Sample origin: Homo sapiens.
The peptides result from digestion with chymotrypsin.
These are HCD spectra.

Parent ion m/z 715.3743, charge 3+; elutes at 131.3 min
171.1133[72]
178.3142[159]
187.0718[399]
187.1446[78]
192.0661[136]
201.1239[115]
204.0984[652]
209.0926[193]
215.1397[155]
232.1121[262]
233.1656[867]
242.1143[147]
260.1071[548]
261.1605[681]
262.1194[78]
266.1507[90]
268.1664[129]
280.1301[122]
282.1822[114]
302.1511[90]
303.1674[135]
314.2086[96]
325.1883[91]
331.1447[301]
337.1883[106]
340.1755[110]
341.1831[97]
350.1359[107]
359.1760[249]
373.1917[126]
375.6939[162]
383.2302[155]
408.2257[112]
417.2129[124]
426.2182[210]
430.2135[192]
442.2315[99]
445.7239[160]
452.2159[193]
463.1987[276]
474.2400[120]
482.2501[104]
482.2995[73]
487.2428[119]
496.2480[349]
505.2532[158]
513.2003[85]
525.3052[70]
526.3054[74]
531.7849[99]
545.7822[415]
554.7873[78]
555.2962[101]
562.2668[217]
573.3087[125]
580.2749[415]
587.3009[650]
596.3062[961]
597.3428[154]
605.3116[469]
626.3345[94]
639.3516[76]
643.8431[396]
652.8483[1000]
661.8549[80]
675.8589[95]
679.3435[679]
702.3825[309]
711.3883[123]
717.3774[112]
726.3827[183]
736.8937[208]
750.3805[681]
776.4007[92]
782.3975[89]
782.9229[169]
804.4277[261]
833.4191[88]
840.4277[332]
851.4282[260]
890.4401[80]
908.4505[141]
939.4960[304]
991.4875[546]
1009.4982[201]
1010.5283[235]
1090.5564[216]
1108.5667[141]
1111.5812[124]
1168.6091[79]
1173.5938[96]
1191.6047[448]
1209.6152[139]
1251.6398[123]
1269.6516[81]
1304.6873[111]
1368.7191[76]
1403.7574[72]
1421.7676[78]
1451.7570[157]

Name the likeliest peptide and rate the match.
IFPPAADQVATGTVTIVC(cam)VAN
Confidence: 99%

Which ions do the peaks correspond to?
596.3062 is y18³⁺, 233.1656 is a2, 261.1605 is b2, 204.0984 is y2, 580.2749 is PPAADQ internal, 187.0718 is y2-NH3, 840.4277 is b8, 939.4960 is b9, 331.1447 is C(cam)VA internal, 463.1987 is y4, 359.1760 is VC(cam)V internal, 1010.5283 is b10, 562.2668 is y5, 452.2159 is PPAAD internal, 430.2135 is VC(cam)VA internal, 1451.7570 is b15-H2O, 597.3428 is b6, 303.1674 is y3, 373.1917 is IVC(cam) internal, 1111.5812 is b11, 1251.6398 is b13-H2O, 474.2400 is TIVC(cam) internal, 1304.6873 is y13, 337.1883 is PPAA internal, 314.2086 is VTI internal, 776.4007 is y7, 266.1507 is PPA internal, 1269.6516 is b13, 1168.6091 is b12, 1368.7191 is b14, 526.3054 is b5